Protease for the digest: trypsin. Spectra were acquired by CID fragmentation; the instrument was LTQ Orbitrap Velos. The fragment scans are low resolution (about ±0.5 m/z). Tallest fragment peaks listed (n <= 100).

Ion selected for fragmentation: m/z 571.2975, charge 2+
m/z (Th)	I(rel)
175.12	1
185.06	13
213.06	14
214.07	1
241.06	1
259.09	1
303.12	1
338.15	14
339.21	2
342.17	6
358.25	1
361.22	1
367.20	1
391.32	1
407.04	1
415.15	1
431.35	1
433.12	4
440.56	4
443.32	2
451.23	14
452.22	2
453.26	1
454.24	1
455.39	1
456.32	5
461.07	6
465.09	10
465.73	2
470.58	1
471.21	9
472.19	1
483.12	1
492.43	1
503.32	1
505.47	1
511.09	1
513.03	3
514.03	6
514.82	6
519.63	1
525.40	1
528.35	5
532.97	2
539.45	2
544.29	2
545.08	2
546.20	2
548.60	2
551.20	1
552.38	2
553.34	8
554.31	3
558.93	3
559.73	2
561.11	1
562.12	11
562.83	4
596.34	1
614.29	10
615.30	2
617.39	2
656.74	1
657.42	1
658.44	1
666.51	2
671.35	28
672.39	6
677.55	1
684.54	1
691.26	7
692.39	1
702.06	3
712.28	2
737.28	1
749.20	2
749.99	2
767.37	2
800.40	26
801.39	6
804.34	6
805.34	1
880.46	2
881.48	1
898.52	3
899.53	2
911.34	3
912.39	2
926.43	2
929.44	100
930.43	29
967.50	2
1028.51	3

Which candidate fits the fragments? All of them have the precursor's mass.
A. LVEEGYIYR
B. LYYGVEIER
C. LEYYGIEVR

Option A. Matching the b and y ions to the spectrum gives 17 for A, 9 for B and 6 for C.

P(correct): 99%
Assigned peaks:
mz,ion
929.44,y7
930.43,y7 M+1
671.35,y5
800.40,y6
451.23,y3
213.06,b2
338.15,y2
185.06,a2
562.12,precursor-H2O++
614.29,y4
465.09,y7++
471.21,b4
691.26,b6
672.39,y5 M+1
801.39,y6 M+1
804.34,b7
342.17,b3
528.35,b5
1028.51,y8
911.34,y7-H2O
967.50,b8
615.30,y4 M+1
452.22,y3 M+1
692.39,b6 M+1
805.34,b7 M+1
472.19,b4 M+1